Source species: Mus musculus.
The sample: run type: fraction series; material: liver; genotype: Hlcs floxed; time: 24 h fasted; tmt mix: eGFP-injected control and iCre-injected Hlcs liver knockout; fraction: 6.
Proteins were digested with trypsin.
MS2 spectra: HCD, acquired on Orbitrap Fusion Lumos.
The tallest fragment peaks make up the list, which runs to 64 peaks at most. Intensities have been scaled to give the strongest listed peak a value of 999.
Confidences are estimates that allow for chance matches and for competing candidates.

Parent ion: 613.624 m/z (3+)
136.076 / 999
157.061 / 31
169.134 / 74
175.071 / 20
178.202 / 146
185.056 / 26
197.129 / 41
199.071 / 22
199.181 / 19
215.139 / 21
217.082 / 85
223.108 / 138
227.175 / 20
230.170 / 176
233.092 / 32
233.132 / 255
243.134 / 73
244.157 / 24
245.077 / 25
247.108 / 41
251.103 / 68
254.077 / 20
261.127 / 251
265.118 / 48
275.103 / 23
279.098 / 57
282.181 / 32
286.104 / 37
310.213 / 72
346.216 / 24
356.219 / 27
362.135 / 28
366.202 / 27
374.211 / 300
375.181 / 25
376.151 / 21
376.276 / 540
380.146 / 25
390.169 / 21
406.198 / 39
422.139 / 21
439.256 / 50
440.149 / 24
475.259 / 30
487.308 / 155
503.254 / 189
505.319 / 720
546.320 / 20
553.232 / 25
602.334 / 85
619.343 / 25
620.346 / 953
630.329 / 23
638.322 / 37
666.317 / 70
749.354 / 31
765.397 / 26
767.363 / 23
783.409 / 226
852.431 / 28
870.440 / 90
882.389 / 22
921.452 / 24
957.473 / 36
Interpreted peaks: y1+ (376.276), y2+ (505.319), y3+ (620.346), y4+ (783.409), y5+ (870.440), y6+ (957.473), b2+ (261.127), b3+ (374.211), b4+ (503.254), b5+ (666.317), b6+ (767.363), b7+ (882.389), y2-H2O+ (487.308), y2-H2O++ (244.157), y3-H2O+ (602.334), y4-H2O+ (765.397), y5-H2O+ (852.431), b2-CH4SO+ (197.129), b3-CH4SO+ (310.213), b4-CH4SO+ (439.256), b6-H2O+ (749.354), a2+ (233.132), a3+ (346.216), a4+ (475.259), a5+ (638.322), SS-H2O internal (157.061), SS internal (175.071), TD-H2O internal (199.071), LL-CO internal (199.181), LE-CO internal (215.139), TD internal (217.082), SY-CO internal (223.108), LL internal (227.175), SY-H2O internal (233.092), LE internal (243.134), DE internal (245.077), YT-H2O internal (247.108), SY internal (251.103), YT internal (265.118), YD internal (279.098), LLE internal (356.219), YTD-H2O internal (362.135), YTD internal (380.146), LEY internal (406.198), imm Y (136.076), whole tag (230.170)
Suggested sequence: M(+15.99)LLEYTDSSYDEK(+229.16)
ID confidence: 99%
Modified residues: oxidation on M1 and a TMT 6/10/11-plex tag on K13
Calculated mass: 1837.8495 Da
Matched intensity: 91%
Bonds covered: 11 of 12
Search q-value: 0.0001
Source protein: Glutathione S-transferase Mu 1 (Gstm1, P10649)
Organism: Mus musculus
Observed mass: 1837.850 Da